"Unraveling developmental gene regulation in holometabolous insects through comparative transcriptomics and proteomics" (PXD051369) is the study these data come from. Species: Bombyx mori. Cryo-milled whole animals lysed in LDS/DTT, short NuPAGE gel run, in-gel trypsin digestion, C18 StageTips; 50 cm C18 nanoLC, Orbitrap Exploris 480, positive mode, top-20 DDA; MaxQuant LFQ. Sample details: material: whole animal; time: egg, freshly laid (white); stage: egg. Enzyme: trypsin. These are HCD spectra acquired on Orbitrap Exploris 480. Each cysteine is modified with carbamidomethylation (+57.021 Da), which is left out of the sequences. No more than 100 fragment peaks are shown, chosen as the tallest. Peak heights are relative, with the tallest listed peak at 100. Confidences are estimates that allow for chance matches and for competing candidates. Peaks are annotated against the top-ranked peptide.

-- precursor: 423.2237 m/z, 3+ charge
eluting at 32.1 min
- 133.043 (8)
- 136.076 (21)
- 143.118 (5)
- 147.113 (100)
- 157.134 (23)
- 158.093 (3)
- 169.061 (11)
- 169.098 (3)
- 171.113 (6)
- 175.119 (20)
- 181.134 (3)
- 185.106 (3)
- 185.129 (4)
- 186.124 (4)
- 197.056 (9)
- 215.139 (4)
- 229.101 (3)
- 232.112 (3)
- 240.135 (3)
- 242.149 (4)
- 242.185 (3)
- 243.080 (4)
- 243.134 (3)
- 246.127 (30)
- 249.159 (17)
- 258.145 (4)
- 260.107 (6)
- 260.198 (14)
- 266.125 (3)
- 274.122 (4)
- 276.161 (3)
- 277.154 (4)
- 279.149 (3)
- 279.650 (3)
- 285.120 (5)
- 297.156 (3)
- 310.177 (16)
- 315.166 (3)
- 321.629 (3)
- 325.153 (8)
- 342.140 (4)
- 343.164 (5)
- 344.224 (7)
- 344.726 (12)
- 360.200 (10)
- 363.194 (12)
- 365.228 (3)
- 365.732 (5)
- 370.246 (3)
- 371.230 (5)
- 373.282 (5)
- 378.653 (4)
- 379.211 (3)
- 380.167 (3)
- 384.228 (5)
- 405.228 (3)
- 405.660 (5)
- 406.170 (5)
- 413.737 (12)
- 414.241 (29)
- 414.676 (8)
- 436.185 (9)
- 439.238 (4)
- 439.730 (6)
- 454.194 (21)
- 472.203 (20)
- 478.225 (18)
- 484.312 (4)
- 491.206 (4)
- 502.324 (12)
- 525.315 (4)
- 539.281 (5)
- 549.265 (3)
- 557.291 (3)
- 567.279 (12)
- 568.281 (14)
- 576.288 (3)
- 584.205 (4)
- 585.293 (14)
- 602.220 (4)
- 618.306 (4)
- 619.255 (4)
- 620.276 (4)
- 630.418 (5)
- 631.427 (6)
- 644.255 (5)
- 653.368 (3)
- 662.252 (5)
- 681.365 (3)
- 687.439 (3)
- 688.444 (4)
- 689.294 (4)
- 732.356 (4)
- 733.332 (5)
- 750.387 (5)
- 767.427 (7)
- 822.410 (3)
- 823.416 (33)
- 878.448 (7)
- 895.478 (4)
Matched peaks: 147.113 -> y1, 260.198 -> y2, 525.315 -> y4, 895.478 -> y7, 260.107 -> b2, 242.185 -> y2-H2O, 370.246 -> y3-H2O, 371.230 -> y3-NH3, 750.387 -> y6-NH3, 878.448 -> y7-NH3, 439.730 -> y7-NH3 2+, 576.288 -> y9-NH3 2+, 232.112 -> a2, 379.211 -> int HQI, 380.167 -> int QNH, 133.043 -> imm. C(cam)
Proposed sequence: VCLQQNHQIK [99%]
Calculated monoisotopic mass: 1266.6503 Da
Precursor error: -0.8 ppm
Explained intensity: 22%
Source protein: Heterogeneous nuclear ribonucleoprotein A1 (100101226, Q1HPT3)
Protein positions: 165-174
Probably co-isolated: NEVELLK [z=2] - 343.164 -> b3, 373.282 -> y3, 472.203 -> b4, 502.324 -> y4, 585.293 -> b5